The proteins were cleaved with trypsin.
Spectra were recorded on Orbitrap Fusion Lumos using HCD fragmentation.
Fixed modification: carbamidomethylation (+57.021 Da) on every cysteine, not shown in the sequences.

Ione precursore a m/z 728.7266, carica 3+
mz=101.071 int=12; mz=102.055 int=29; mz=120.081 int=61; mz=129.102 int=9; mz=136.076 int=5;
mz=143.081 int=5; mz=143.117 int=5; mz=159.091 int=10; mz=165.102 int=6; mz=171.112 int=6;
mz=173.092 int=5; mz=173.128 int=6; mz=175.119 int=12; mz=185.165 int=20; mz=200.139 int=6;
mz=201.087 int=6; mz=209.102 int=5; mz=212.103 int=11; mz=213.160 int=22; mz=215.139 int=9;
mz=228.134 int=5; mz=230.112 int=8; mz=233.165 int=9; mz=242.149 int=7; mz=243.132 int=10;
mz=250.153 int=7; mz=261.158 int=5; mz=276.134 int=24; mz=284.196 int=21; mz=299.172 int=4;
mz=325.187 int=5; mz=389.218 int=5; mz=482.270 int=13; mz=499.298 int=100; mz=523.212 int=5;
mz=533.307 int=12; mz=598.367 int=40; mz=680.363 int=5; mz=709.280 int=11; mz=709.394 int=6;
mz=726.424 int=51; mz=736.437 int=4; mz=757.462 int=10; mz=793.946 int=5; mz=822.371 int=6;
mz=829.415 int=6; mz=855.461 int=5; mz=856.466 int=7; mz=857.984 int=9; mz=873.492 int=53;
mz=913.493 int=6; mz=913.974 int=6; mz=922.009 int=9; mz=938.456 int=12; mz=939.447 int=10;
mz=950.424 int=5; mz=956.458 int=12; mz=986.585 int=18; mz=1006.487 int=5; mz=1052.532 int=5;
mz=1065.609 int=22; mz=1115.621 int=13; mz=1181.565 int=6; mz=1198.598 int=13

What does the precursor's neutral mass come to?
2183.158 Da, found by subtracting 1.00728 from the m/z and multiplying the difference by 3.

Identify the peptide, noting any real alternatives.
VLALGNEDGSIEIFQVPNLR
Estimated confidence: near certain

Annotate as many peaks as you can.
499.298 [y(4)] | 120.081 [imm. F] | 873.492 [y(7)] | 726.424 [y(6)] | 598.367 [y(5)] | 102.055 [imm. E] | 276.134 [internal FQ] | 213.160 [b(2)] | 284.196 [b(3)] | 185.165 [a(2)] | 986.585 [y(8)] | 1115.621 [y(9)] | 1198.598 [b(12)] | 482.270 [y(4)-NH3] | 101.071 [imm. Q] | 956.458 [b(10)] | 938.456 [b(10)-H2O] | 175.119 [y(1)] | 212.103 [internal PN] | 939.447 [b(10)-NH3] | 243.132 [internal IE] | 233.165 [internal IF-CO] | 215.139 [internal IE-CO] | 242.149 [internal ALG] | 250.153 [y(4)^2] | 856.466 [y(7)-NH3] | 200.139 [internal QV-CO] | 1181.565 [b(12)-NH3] | 709.394 [y(6)-NH3] | 171.112 [internal LG] | 680.363 [b(7)-NH3] | 325.187 [internal QVP] | 143.117 [internal LG-CO] | 261.158 [internal IF] | 228.134 [internal QV] | 389.218 [internal IFQ] | 1052.532 [b(11)-NH3]

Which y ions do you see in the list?
y1, y4, y5, y6, y7, y8 and y9.

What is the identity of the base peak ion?
For m/z 499.298, the assignment is y(4): the last 4 residues (PNLR), charge 1+.

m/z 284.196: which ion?
m/z 284.196 is labelled b(3), which refers to the first 3 residues (VLA), charge 1+.